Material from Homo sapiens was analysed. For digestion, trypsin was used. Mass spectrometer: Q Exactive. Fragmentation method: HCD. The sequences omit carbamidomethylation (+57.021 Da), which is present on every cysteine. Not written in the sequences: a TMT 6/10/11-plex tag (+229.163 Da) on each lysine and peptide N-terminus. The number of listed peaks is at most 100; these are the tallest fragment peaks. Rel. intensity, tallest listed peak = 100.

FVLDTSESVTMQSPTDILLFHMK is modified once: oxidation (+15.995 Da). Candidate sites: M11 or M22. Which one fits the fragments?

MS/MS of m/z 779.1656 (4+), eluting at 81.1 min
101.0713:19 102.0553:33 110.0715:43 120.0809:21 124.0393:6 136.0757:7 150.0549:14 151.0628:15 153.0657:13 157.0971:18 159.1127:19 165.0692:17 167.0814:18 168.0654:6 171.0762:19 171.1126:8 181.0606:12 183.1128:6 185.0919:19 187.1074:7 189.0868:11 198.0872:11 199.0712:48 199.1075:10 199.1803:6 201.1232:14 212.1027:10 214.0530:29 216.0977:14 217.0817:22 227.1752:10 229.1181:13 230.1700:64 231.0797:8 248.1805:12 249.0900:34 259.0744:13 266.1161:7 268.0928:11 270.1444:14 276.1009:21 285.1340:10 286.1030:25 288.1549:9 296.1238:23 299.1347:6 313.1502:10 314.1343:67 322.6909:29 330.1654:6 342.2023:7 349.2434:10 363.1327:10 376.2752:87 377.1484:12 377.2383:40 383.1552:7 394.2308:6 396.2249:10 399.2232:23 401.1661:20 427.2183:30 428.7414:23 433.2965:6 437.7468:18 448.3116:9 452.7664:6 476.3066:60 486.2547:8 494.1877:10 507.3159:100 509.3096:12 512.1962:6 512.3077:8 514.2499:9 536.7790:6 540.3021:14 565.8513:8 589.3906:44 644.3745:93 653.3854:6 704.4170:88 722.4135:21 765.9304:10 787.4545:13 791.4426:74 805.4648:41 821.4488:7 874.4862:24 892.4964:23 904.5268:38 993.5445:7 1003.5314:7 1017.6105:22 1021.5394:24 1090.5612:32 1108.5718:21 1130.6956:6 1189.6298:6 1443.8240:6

For y(2)+ at 507.3159, y(3)+ at 644.3745 and y(4)+ at 791.4426, M11 gives a match and placement on M22 gives none. It is on M11, making the peptide FVLDTSESVTM[Oxidation]QSPTDILLFHMK.

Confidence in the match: 0.99
Fragment annotation: 376.2752: y(1)+ +K, 507.3159: y(2)+ +M, 644.3745: y(3)+ +H, 322.6909: y(3)++, 791.4426: y(4)+ +F, 396.2249: y(4)++, 904.5268: y(5)+ +L, 452.7664: y(5)++, 1017.6105: y(6)+ +L, 509.3096: y(6)++, 1130.6956: y(7)+ +I, 565.8513: y(7)++, 1443.8240: y(10)+ +PTD, 722.4135: y(10)++, 765.9304: y(11)++ +S, 1003.5314: y(15)++, 377.2383: b(1)+ +F, 476.3066: b(2)+ +V, 589.3906: b(3)+ +L, 704.4170: b(4)+ +D, 805.4648: b(5)+ +T, 892.4964: b(6)+ +S, 1021.5394: b(7)+ +E, 1108.5718: b(8)+ +S, 821.4488: y(12)-NH3++, 787.4545: b(5)-H2O+, 874.4862: b(6)-H2O+, 1090.5612: b(8)-H2O+, 1189.6298: b(9)-H2O+, 349.2434: a(1)+, 448.3116: a(2)+, 993.5445: a(7)+, 157.0971: int(SP-CO), 159.1127: int(SV-CO), 167.0814: int(SP-H2O), 171.0762: int(TS-H2O), 171.1126: int(PT-CO), 183.1128: int(VT-H2O), 185.0919: int(SP), 187.1074: int(SV), 189.0868: int(TS), 198.0872: int(QS-H2O), 199.0712: int(DT-H2O), 199.1075: int(PT), 199.1803: int(IL-CO), 201.1232: int(VT), 216.0977: int(QS), 217.0817: int(DT), 227.1752: int(IL), 229.1181: int(LD), 231.0797: int(TM[Oxidation]-H2O), 249.0900: int(TM[Oxidation]), 270.1444: int(SVT-H2O), 276.1009: int(M[Oxidation]Q), 285.1340: int(FH), 288.1549: int(SVT), 296.1238: int(PTD-H2O), 313.1502: int(QSP), 314.1343: int(PTD), 330.1654: int(LDT), 342.2023: int(DIL), 363.1327: int(M[Oxidation]QS), 377.1484: int(TM[Oxidation]Q), 401.1661: int(SPTD), 427.2183: int(PTDI), 540.3021: int(PTDIL), 653.3854: int(PTDILL), 101.0713: Imm-Q, 102.0553: Imm-E, 110.0715: Imm-H, 120.0809: Imm-F, 230.1700: whole tag